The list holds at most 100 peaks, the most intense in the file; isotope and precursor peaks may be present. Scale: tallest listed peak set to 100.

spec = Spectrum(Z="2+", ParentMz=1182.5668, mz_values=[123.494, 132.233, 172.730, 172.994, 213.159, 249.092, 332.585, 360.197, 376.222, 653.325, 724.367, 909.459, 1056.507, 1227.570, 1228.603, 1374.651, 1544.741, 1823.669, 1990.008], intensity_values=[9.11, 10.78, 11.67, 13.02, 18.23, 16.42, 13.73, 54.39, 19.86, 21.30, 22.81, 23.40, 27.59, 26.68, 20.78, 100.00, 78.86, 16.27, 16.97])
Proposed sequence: VIM[+15.9949]TSSNAGIFGNFGQANYSAAK (prob. 90%)
PTMs: oxidation on M3
Calculated monoisotopic mass: 2363.1216 Da
Precursor mass error: -1.1 ppm
Annotation:
y4	376.222
y6	653.325
y7	724.367
y9	909.459
y10	1056.507
y12	1227.570
y13	1374.651
y15	1544.741
b2	213.159
b3	360.197
int(M[+15.9949]T)	249.092

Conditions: The study covers Spodoptera frugiperda and Trichoplusia ni. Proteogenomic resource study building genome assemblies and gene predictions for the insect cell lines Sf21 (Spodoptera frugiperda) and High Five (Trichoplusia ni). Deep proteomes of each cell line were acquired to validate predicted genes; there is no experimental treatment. Recorded for this sample: strain: High Five; material: cells; extract: tryptic peptides, high pH reversed-phase prefractionated; method: MaxQuant Andromeda peak list, HCD FTMS. Proteins were cut into peptides with trypsin. Fragment m/z values are singly charged equivalents where a charge could be assigned, and as recorded otherwise.